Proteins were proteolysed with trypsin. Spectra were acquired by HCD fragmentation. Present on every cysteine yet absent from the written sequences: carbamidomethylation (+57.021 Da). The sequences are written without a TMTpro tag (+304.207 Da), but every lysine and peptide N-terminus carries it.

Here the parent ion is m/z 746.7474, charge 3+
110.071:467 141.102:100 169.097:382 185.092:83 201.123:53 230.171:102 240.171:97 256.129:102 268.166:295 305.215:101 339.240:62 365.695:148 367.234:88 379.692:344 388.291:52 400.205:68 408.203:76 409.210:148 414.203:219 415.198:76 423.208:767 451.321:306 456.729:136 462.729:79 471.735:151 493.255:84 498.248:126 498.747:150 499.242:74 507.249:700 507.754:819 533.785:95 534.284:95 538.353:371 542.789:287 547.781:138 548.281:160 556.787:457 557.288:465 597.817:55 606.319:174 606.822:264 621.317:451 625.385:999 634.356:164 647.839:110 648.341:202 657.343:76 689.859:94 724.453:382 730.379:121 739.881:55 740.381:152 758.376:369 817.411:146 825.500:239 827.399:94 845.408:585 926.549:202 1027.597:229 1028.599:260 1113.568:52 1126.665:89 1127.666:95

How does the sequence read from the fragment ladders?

A precursor at m/z 746.7474 with charge 3+ means a neutral mass of 2237.220 Da.

y ladder (C-terminus first), start = water + proton (19.018):
y1 451.321: +432.303 = K(+304.21)
y2 538.353: +87.032 = S
y3 625.385: +87.032 = S
y4 724.453: +99.068 = V
y5 825.500: +101.047 = T
y6 926.549: +101.049 = T
y7 1027.597: +101.048 = T
y8 1126.665: +99.068 = V
Going from the last y ion to the whole peptide (MH+): 1111.56 = a gap that this step does not resolve

The b series goes from the N-terminus, and its starting value is a proton (1.007):
b 621.317: +620.310 = a gap that this step does not resolve
b 758.376: +137.059 = H
b 845.408: +87.032 = S

Given the precursor mass, the b ion at 845.408 and the y ion at 1126.665 break bonds that are 267.16 apart: a gap that this step does not resolve

Sequence with mass gaps: [620.310]HS[267.16]VTTTVSSK.

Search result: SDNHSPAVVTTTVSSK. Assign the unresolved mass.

620.310 Da is [TMTpro]-SDN, whose residues add up to 620.309.
267.16 Da is PAV, whose residues add up to 267.158.
Total: 2237.215 Da calculated, 2237.220 Da from the precursor.

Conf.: 99%
Annotated peaks: immonium H (110.071) | internal PA-CO (141.102) | internal PA (169.097) | internal SP (185.092) | internal VT (201.123) | internal SPA (256.129) | internal PAV (268.166) | whole tag (305.215) | internal PAVV (367.234) | b4 2+ (379.692) | b5-H2O 2+ (414.203) | b5 2+ (423.208) | y1 (451.321) | b6-H2O 2+ (462.729) | b6 2+ (471.735) | b7-H2O 2+ (498.248) | b7-H2O 2+ isotope (498.747) | b7 2+ (507.249) | b7 2+ isotope (507.754) | y2 (538.353) | b8-H2O 2+ (547.781) | b8-H2O 2+ isotope (548.281) | b8 2+ (556.787) | b8 2+ isotope (557.288) | b9 2+ (606.319) | b3 (621.317) | y3 (625.385) | b10-H2O 2+ (647.839) | y4 (724.453) | a4 (730.379) | b4 (758.376) | a5 (817.411) | y5 (825.500) | b5-H2O (827.399) | b5 (845.408) | y6 (926.549) | y7 (1027.597) | y7 isotope (1028.599) | y8 (1126.665) | y8 isotope (1127.666)